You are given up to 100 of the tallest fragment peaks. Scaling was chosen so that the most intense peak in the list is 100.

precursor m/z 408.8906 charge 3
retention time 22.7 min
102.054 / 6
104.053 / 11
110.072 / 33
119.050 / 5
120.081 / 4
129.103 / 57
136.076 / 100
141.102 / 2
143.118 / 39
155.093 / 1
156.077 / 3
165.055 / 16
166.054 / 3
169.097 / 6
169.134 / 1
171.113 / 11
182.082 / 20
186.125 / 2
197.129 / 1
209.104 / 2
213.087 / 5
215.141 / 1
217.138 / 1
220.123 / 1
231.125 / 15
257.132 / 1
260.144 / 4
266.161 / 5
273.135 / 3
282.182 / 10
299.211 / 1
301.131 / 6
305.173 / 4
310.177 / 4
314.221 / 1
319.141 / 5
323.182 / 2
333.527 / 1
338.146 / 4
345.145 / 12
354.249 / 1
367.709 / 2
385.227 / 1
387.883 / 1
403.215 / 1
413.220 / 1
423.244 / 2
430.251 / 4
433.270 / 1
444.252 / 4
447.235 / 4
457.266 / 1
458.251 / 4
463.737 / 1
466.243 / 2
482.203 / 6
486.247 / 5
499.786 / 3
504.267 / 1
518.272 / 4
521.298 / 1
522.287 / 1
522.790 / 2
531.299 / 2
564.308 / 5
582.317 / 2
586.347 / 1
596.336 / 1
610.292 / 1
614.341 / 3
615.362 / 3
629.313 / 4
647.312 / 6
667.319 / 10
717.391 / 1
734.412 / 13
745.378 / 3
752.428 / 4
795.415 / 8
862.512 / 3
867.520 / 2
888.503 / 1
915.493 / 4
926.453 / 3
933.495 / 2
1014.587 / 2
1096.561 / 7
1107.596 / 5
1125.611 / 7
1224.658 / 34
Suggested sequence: KGLMKGKHYY
Assignment confidence: high, 99%
Mods: none | Theoretical neutral mass: 1223.6485 Da | Precursor error: +1.2 ppm | Intensity explained: 59% | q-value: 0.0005 | Protein: ATP-dependent RNA helicase DDX1 (DDX1, Q92499) | Protein positions: 126-135 | Neutral mass: 1223.650 Da
Peak annotations: {"immonium M": 104.053, "immonium H": 110.072, "immonium Y": 136.076, "b3-H2O++": 141.102, "int. GL-CO": 143.118, "b2-NH3": 169.097, "int. GL": 171.113, "y1": 182.082, "b2": 186.125, "int. MK": 260.144, "int. KH": 266.161, "int. HY-CO": 273.135, "b3-NH3": 282.182, "b3": 299.211, "int. HY": 301.131, "int. KGK": 314.221, "int. GKH": 323.182, "y2": 345.145, "prec-NH3+++": 403.215, "b4-NH3": 413.220, "b4": 430.251, "y7++": 463.737, "y3": 482.203, "int. GKHY": 486.247, "b9++": 522.287, "y4": 610.292, "b6": 615.362, "y5": 667.319, "y6": 795.415, "b8-H2O": 862.512, "y7": 926.453, "y9": 1096.561, "prec": 1224.658}

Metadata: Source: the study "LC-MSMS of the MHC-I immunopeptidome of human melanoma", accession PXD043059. Species sampled: Homo sapiens. Experimental condition: extract: MHC class I immunoprecipitated peptides. The samples were not digested with a protease. Run on orbitrap.